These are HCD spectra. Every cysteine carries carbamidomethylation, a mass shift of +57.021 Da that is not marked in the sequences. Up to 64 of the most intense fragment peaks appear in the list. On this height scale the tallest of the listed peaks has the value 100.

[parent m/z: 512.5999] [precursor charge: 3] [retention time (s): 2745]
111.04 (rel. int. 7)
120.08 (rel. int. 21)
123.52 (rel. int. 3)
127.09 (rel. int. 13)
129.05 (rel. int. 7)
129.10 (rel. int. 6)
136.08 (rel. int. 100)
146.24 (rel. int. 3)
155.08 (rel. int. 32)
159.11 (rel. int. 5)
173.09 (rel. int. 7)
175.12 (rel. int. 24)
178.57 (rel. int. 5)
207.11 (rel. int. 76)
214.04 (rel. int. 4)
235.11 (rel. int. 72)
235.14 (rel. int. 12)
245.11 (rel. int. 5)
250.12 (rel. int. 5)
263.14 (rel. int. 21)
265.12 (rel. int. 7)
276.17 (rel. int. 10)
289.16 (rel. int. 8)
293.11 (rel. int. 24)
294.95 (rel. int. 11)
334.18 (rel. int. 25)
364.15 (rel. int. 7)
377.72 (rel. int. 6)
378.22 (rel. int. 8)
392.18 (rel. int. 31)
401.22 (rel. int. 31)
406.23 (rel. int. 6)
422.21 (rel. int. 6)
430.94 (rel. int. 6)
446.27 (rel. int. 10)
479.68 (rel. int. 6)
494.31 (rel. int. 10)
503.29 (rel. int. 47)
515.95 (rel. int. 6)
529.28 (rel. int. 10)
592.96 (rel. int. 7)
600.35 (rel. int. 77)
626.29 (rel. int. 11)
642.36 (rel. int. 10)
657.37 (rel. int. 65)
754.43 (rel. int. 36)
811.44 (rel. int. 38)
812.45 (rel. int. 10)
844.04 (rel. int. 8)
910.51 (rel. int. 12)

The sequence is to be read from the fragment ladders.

The 3+ precursor at m/z 512.5999 corresponds to a neutral mass of 1534.778 Da.

The y series is read from the C-terminus and starts from water plus a proton (19.018):
y1 175.12: +156.10 = R
y2 276.17: +101.05 = T
y4 446.27: +170.10 = a gap that may be A + V, or G + L/I (this step gives no order)
y5 503.29: +57.02 = G
y6 600.35: +97.06 = P
y7 657.37: +57.02 = G
y8 754.43: +97.06 = P
y9 811.44: +57.01 = G
y10 910.51: +99.07 = V
MH+ exceeds the last y ion by 625.28, corresponding to an unresolved gap

b series, N-terminal residue first, counted from a proton (1.007):
b2 235.11: +234.10 = a gap that may be A + Y, or F + S, or H + P (this step gives no order)
b3 334.18: +99.07 = V
b5 626.29: +292.11 = a gap that may be E + Y (this step gives no order)

Together the steps give <gap 234.10>V<gap 292.11>VGPGPG<gap 170.10>TR, with each open stretch written as its mass.

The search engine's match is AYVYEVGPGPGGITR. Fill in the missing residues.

The gap of 234.10 is AY, calculated 234.100.
The gap of 292.11 is YE, calculated 292.106.
The gap of 170.10 is GI, calculated 170.106.
Its calculated mass is 1534.778 Da, and the precursor gives 1534.778.

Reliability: 99%
Fragment assignments: Imm-Y (136.08), y6+ (600.35), a2+ (207.11), b2+ (235.11), y7+ (657.37), y5+ (503.29), y9+ (811.44), y8+ (754.43), internal GP (155.08), internal VYE (392.18), b3+ (334.18), y1+ (175.12), internal YE (293.11), internal YV (263.14), internal GP-CO (127.09), internal YV-CO (235.14), y10+ (910.51), b5+ (626.29), y2+ (276.17), y4+ (446.27), internal YE-CO (265.12), y9++ (406.23), y8++ (377.72)